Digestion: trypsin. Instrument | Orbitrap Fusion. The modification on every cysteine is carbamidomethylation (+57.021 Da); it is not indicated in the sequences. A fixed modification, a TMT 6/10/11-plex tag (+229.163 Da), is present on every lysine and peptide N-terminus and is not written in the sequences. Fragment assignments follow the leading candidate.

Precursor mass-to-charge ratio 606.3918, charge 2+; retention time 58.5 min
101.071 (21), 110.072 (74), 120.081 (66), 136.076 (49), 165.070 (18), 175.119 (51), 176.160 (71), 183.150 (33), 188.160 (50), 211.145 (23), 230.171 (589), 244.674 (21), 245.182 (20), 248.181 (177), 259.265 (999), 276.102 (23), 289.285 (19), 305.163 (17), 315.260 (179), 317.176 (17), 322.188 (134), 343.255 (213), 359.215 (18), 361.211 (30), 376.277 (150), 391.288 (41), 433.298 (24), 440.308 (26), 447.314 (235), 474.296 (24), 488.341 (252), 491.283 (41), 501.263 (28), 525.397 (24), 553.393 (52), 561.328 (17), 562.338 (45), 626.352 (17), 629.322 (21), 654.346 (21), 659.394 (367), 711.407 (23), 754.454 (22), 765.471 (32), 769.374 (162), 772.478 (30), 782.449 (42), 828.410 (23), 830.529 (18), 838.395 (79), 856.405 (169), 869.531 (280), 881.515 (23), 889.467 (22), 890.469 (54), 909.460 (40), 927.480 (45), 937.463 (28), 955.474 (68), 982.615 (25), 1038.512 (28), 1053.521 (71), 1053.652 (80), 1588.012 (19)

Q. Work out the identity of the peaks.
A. 376.277 y1+ +K, 447.314 y2+ +A, 562.338 y3+ +D, 659.394 y4+ +P, 772.478 y5+ +L, 869.531 y6+ +P, 343.255 b1+ +L, 440.308 b2+ +P, 553.393 b3+ +L, 765.471 b5+ +PD, 315.260 a1+, 525.397 a3+, 230.171 whole tag

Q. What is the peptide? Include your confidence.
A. LPLPDAK (prob. 0.99)